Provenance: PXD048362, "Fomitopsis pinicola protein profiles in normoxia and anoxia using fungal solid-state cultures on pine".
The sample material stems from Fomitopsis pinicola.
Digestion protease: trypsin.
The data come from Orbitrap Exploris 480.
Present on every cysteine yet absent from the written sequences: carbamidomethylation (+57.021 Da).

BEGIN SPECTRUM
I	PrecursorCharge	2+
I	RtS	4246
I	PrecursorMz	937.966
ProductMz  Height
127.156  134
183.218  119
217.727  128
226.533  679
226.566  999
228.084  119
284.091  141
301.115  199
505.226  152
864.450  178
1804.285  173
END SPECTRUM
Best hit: GNEVAQNNLAFVLDQDK, probability 0.60
Interpreted peaks: y4 = 505.23, y7 = 864.45, b3 = 301.12, b3-NH3 = 284.09